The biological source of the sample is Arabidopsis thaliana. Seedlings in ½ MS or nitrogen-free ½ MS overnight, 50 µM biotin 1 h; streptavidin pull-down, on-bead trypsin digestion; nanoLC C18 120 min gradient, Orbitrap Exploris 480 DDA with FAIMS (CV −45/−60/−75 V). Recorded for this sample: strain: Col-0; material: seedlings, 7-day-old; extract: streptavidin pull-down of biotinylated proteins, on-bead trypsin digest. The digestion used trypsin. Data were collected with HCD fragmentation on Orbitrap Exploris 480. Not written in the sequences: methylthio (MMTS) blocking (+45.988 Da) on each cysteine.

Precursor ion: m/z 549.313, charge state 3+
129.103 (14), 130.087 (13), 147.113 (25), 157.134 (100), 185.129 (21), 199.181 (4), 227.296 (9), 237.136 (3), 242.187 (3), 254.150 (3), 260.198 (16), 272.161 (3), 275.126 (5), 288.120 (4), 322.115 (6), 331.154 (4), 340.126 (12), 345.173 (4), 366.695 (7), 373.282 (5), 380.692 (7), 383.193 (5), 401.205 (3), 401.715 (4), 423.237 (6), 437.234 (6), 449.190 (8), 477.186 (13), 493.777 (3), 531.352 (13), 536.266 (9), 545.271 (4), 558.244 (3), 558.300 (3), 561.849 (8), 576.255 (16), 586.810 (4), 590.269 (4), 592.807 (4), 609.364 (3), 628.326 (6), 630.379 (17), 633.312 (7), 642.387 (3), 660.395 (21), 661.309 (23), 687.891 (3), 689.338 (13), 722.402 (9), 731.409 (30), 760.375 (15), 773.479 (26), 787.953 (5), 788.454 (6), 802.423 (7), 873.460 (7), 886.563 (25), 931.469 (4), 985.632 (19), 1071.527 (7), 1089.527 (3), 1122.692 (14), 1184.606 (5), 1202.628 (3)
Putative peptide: ALSDHHVLLEGTLLK
Certainty: fairly high
Not ruled out: none in contention
PTMs: none
Calculated monoisotopic mass: 1644.9199 Da
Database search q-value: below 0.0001
Neutral mass: 1644.917 Da
Residues whose order the peaks leave open: none
Fragment assignments:
129.103 14 y1-18
130.087 13 y1-17
147.113 25 y1
157.134 100 a2
185.129 21 b2
199.181 4 none
227.296 9 none
237.136 3 internal HV
242.187 3 y2-18
254.150 3 b3-18
260.198 16 y2
272.161 3 b3
275.126 5 internal HH
288.120 4 internal EGT
322.115 6 internal SDH-18
331.154 4 b6^2+
340.126 12 internal SDH
345.173 4 none
366.695 7 none
373.282 5 y3
380.692 7 b7^2+
383.193 5 none
401.205 3 internal LEGT
401.715 4 none
423.237 6 none
437.234 6 b8^2+
449.190 8 none
477.186 13 internal SDHH
493.777 3 b9^2+
531.352 13 y5
536.266 9 none
545.271 4 none
558.244 3 none
558.300 3 b10^2+
561.849 8 y10^2+
576.255 16 none
586.810 4 b11^2+
590.269 4 none
592.807 4 none
609.364 3 none
628.326 6 b12-18^2+
630.379 17 y11^2+
633.312 7 a6
642.387 3 y6-18
660.395 21 y6
661.309 23 b6
687.891 3 y12^2+
689.338 13 none
722.402 9 y13-18^2+
731.409 30 y13^2+
760.375 15 b7
773.479 26 y7
787.953 5 y14^2+
788.454 6 y14^2+ 13C
802.423 7 none
873.460 7 b8
886.563 25 y8
931.469 4 none
985.632 19 y9
1071.527 7 none
1089.527 3 none
1122.692 14 y10
1184.606 5 none
1202.628 3 none